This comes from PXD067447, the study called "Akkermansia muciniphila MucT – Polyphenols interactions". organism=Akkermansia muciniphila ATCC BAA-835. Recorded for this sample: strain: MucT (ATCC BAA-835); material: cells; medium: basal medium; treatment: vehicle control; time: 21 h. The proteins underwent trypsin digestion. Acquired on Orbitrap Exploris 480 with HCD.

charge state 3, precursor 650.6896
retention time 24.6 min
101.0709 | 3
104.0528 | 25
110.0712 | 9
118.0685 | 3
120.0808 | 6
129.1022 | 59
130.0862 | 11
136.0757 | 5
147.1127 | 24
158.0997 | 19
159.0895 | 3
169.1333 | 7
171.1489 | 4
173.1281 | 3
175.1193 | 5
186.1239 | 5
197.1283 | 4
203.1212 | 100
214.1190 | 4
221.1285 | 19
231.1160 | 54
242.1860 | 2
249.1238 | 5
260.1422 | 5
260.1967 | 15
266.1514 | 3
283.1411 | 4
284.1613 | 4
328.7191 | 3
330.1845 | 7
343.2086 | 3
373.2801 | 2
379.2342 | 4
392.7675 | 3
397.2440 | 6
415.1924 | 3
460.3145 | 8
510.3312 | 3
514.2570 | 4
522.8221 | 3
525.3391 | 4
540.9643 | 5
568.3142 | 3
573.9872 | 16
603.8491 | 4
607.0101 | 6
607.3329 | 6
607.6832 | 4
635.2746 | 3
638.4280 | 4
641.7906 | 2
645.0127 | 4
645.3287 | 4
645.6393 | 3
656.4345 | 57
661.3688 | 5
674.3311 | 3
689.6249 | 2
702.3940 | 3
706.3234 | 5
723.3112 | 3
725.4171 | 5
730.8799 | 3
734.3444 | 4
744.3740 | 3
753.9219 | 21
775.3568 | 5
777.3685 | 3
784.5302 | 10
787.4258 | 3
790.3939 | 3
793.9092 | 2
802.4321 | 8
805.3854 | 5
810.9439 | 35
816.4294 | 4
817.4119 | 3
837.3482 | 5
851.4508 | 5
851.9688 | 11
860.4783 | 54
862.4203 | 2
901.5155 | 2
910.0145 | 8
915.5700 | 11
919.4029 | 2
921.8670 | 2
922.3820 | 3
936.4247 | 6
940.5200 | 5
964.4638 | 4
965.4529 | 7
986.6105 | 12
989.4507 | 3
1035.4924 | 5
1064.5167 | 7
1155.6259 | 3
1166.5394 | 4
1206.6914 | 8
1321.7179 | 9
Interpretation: MVVNGKDGYAMKPVSILK
Match confidence: 0.99
Modified residues: none | From protein: General substrate transporter (Amuc_0419, B2UNE5) | Precursor neutral mass: 1949.047 Da
Matched peaks: y1+ at 147.1127, y2+ at 260.1967, y3+ at 373.2801, y4+ at 460.3145, y6+ at 656.4345, y6++ at 328.7191, y7+ at 784.5302, y7++ at 392.7675, y8+ at 915.5700, y9+ at 986.6105, y11+ at 1206.6914, y11++ at 603.8491, y12+ at 1321.7179, y12++ at 661.3688, y13++ at 725.4171, y14++ at 753.9219, y15++ at 810.9439, y15+++ at 540.9643, y16++ at 860.4783, y16+++ at 573.9872, y17++ at 910.0145, y17+++ at 607.0101, b2+ at 231.1160, b3+ at 330.1845, b7+ at 744.3740, b9+ at 964.4638, b10+ at 1035.4924, b11+ at 1166.5394, y1-H2O+ at 129.1022, y1-NH3+ at 130.0862, y2-H2O+ at 242.1860, y6-H2O+ at 638.4280, y15-NH3++ at 802.4321, y16-NH3++ at 851.9688, a2+ at 203.1212, prec-NH3+++ at 645.0127, int. PV-CO at 169.1333, int. GK at 186.1239, int. PV at 197.1283, int. VN at 214.1190, int. MK at 260.1422, int. PVS-H2O at 266.1514, int. PVS at 284.1613, int. PVSI at 397.2440, int. NGKD at 415.1924, int. PVSIL at 510.3312, imm M at 104.0528, imm Y at 136.0757